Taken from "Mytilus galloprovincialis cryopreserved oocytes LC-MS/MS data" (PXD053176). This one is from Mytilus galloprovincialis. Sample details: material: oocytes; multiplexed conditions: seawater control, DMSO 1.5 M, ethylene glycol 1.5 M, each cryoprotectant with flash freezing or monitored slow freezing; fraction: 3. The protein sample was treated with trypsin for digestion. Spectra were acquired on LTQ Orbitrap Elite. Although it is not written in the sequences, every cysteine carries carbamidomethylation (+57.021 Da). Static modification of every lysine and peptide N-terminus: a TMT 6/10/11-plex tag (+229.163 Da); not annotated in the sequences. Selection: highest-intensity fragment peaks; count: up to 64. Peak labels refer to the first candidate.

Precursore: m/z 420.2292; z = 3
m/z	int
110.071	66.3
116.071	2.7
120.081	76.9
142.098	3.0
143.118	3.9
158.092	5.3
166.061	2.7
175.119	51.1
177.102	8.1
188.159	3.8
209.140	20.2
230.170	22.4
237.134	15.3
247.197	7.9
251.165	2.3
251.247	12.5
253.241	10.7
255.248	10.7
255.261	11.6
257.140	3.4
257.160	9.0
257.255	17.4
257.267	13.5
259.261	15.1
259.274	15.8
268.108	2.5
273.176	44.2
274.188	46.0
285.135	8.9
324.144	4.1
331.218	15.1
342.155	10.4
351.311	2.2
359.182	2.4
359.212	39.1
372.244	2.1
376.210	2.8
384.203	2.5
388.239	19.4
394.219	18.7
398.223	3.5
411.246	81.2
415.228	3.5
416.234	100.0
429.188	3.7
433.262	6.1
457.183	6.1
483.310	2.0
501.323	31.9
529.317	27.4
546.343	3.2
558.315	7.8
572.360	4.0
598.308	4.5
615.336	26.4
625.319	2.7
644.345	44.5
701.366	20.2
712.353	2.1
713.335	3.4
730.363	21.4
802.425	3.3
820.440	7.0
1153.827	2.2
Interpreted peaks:
* 175.12 = y1
* 274.19 = y2
* 411.25 = y3
* 558.32 = y4
* 615.34 = y5
* 730.36 = y6
* 359.21 = b1
* 416.23 = b2
* 529.32 = b3
* 644.35 = b4
* 701.37 = b5
* 158.09 = y1-17
* 257.16 = y2-17
* 394.22 = y3-17
* 598.31 = y5-17
* 712.35 = y6-18
* 713.34 = y6-17
* 398.22 = b2-18
* 331.22 = a1
* 388.24 = a2
* 501.32 = a3
* 209.14 = internal HV-28
* 237.13 = internal HV
* 257.14 = internal FH-28
* 285.14 = internal FH
* 342.16 = internal GFH
* 384.20 = internal FHV
* 457.18 = internal DGFH
* 110.07 = imm H
* 120.08 = imm F
* 230.17 = tag ion
Peptide call: EGIDGFHVR (high, 99%)
Theoretical neutral mass: 1257.6669 Da
Precursor mass error: -0.9 ppm
Bonds covered: 8 of 8
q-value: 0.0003
From protein: Solute carrier family 3 (Neutral and basic amino acid transporter), member 1 (MGAL_10B091771, A0A8B6HKA7)
Residues: 309-317
Neutral mass: 1257.666 Da